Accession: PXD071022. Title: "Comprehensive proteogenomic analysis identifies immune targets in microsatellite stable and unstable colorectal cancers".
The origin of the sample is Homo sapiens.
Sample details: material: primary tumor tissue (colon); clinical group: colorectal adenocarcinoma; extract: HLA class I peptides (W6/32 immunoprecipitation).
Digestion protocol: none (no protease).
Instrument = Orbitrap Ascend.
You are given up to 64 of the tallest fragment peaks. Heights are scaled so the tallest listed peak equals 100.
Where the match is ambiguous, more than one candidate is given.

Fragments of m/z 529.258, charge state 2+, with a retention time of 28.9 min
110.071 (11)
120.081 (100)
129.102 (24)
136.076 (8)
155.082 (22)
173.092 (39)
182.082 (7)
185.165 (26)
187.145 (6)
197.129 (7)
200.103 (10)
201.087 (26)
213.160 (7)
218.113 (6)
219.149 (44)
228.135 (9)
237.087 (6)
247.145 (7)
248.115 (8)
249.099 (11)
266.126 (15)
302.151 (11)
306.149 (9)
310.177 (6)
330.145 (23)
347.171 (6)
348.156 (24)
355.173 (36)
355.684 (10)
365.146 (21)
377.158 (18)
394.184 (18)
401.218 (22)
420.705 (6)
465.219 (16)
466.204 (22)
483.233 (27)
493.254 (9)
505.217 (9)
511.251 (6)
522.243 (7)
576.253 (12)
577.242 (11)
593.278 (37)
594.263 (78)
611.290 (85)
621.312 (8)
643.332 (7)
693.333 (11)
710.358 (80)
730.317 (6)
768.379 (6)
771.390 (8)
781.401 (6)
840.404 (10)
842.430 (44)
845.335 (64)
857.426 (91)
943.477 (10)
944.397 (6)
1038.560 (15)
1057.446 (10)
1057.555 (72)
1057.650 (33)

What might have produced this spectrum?
1. EAFVQQHQA (prob. 0.99)

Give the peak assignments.
y_2 +QA 218.113; y_3 +H 355.173; y_4 +Q 483.233; y_5 +Q 611.290; y_5 2+ 306.149; y_6 +V 710.358; y_6 2+ 355.684; y_7 +F 857.426; b_2 +EA 201.087; b_3 +F 348.156; b_7 840.404; b_7 2+ 420.705; y_2-H2O 200.103; y_4-H2O 465.219; y_4-NH3 466.204; y_5-NH3 594.263; y_6-NH3 693.333; y_6-NH3 2+ 347.171; b_3-H2O 330.145; a_2 173.092; internal-FV-CO 219.149; internal-VQ 228.135; internal-FV 247.145; internal-QH 266.126; internal-QQH 394.184; internal-VQQH 493.254; internal-QQHQ 522.243; immonium H 110.071; immonium F 120.081

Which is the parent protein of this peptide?
Microtubule-associated tumor suppressor 1 (MTUS1, Q9ULD2), residues 990 to 998.

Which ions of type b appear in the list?
b2, b3 and b7.